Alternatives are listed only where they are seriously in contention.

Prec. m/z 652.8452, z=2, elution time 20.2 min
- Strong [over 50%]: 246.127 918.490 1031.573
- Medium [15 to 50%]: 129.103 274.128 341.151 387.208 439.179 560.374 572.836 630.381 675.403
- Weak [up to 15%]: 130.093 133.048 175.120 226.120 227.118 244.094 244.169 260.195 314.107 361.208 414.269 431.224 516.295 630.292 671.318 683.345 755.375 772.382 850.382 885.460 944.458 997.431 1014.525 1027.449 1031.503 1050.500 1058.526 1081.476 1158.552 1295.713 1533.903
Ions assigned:
y1-H2O	129.103
internal NE	244.094
a2	246.127
y2	260.195
b3	387.208
y4-H2O	414.269
y9^2	516.295
y5	560.374
y10^2	572.836
b5	630.292
y6	675.403
y8	918.490
b8	944.458
y9	1031.573
Proposed sequence: C[Carbamidomethyl]LLNEDKATIK - confident
Chemical formula: C55H97N15O19S
Error: -3.6 ppm

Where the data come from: Species: Cyprinus carpio. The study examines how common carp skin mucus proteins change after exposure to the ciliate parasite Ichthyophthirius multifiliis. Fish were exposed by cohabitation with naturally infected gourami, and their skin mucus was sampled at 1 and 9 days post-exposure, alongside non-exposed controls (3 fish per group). Proteins were cut into peptides with trypsin. For these measurements the instrument was TripleTOF 5600.